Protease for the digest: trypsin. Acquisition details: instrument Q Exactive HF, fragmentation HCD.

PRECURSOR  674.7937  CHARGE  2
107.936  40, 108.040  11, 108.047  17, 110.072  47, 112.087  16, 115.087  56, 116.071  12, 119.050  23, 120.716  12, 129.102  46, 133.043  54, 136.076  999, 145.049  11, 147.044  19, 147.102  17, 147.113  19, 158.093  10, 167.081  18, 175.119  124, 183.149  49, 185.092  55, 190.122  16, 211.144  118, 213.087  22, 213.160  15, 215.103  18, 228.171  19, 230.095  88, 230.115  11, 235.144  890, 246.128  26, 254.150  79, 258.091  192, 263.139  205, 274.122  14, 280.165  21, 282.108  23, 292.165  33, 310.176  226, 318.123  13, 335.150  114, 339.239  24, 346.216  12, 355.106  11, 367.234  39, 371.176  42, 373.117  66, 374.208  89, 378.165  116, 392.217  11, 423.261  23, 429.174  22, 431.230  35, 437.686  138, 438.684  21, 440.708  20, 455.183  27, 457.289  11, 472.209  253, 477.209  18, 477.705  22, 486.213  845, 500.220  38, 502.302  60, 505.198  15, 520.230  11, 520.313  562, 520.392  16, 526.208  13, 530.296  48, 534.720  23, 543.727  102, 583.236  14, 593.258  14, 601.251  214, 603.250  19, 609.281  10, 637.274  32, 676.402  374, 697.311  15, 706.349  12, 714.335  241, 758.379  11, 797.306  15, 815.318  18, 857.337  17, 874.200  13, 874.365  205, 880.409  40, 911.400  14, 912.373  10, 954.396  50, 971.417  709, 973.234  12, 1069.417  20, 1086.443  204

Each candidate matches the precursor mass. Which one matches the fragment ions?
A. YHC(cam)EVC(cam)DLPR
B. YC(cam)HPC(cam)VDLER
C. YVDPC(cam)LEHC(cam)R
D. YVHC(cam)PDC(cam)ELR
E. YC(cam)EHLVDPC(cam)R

Candidate C. Count of matched b and y ions: 2 for A, 2 for B, 14 for C, 5 for D and 3 for E.

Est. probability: 0.99
Fragment assignments:
ion	m/z
immonium H	110.072
immonium R-NH3	112.087
immonium C(cam)	133.043
immonium Y	136.076
y(1)-NH3	158.093
y(1)	175.119
int. DP-CO	185.092
int. DP	213.087
int. VD	215.103
int. PC(cam)-CO	230.095
a(2)	235.144
int. C(cam)L-CO	246.128
int. PC(cam)	258.091
b(2)	263.139
int. C(cam)L	274.122
y(2)-NH3	318.123
y(2)	335.150
int. PC(cam)L	371.176
int. DPC(cam)	373.117
b(3)	378.165
y(6)-NH3^2	429.174
y(6)^2	437.686
y(3)-NH3	455.183
y(3)	472.209
y(7)-H2O^2	477.209
y(7)^2	486.213
int. PC(cam)LE	500.220
y(8)-H2O^2	534.720
y(8)^2	543.727
y(4)-H2O	583.236
y(9)^2	593.258
y(4)	601.251
int. PC(cam)LEH	637.274
y(5)-NH3	697.311
y(5)	714.335
int. PC(cam)LEHC(cam)	797.306
y(6)-NH3	857.337
y(6)	874.365
y(7)-NH3	954.396
y(7)	971.417
y(8)-NH3	1069.417
y(8)	1086.443